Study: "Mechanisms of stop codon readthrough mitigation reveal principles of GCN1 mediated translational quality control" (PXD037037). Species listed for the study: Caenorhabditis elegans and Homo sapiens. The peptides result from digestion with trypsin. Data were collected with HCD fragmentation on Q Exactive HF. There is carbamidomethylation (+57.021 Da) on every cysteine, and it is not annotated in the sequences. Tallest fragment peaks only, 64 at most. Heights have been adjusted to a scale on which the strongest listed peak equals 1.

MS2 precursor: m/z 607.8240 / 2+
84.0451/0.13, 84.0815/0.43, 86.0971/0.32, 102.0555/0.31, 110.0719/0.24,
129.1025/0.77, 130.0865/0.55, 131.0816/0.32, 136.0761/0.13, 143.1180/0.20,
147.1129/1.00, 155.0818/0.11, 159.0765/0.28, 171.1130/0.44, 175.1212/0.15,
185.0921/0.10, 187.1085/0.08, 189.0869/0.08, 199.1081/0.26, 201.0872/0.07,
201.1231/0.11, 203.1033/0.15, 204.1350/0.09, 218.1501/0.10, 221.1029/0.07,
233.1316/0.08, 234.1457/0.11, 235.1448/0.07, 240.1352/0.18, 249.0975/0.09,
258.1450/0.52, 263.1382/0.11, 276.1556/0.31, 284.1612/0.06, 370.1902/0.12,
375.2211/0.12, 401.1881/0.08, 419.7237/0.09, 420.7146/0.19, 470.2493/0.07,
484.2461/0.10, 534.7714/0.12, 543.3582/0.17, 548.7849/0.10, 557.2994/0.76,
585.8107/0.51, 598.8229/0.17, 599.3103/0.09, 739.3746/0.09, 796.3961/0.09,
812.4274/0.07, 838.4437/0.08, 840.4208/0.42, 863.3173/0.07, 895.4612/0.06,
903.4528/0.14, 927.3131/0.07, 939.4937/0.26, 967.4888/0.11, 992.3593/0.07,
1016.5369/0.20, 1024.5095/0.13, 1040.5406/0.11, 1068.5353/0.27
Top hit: TPLNREEVEK
Reliability: 0.99
Next best: -
Chemical formula: C51H87N15O19
Theoretical neutral mass: 1213.6303 Da
Mass error: +2.6 ppm
Intensity explained: 64%
Protein: Mitochondrial import inner membrane translocase subunit tim-16 (F45G2.8, O62250)
Protein positions: 75-84
Observed mass: 1213.633 Da
Explained peaks:
84.0451/0.13 imm. E-H2O, 84.0815/0.43 imm. K-NH3, 86.0971/0.32 imm. L/I, 102.0555/0.31 imm. E, 110.0719/0.24 ?,
129.1025/0.77 y1-H2O, 130.0865/0.55 y1-NH3, 131.0816/0.32 ?, 136.0761/0.13 ?, 143.1180/0.20 ?,
147.1129/1.00 y1, 155.0818/0.11 ?, 159.0765/0.28 ?, 171.1130/0.44 a2, 175.1212/0.15 ?,
185.0921/0.10 ?, 187.1085/0.08 ?, 189.0869/0.08 ?, 199.1081/0.26 b2, 201.0872/0.07 ?,
201.1231/0.11 ?, 203.1033/0.15 ?, 204.1350/0.09 ?, 218.1501/0.10 ?, 221.1029/0.07 ?,
233.1316/0.08 ?, 234.1457/0.11 ?, 235.1448/0.07 ?, 240.1352/0.18 ?, 249.0975/0.09 ?,
258.1450/0.52 y2-H2O, 263.1382/0.11 ?, 276.1556/0.31 y2, 284.1612/0.06 ?, 370.1902/0.12 ?,
375.2211/0.12 y3, 401.1881/0.08 ?, 419.7237/0.09 ?, 420.7146/0.19 b7 2+, 470.2493/0.07 b8 2+,
484.2461/0.10 ?, 534.7714/0.12 b9 2+, 543.3582/0.17 ?, 548.7849/0.10 y9-NH3 2+, 557.2994/0.76 y9 2+,
585.8107/0.51 ?, 598.8229/0.17 prec-H2O 2+, 599.3103/0.09 prec-NH3 2+, 739.3746/0.09 internal-PLNREE, 796.3961/0.09 ?,
812.4274/0.07 a7, 838.4437/0.08 ?, 840.4208/0.42 b7, 863.3173/0.07 ?, 895.4612/0.06 ?,
903.4528/0.14 y7, 927.3131/0.07 ?, 939.4937/0.26 b8, 967.4888/0.11 ?, 992.3593/0.07 ?,
1016.5369/0.20 y8, 1024.5095/0.13 ?, 1040.5406/0.11 a9, 1068.5353/0.27 b9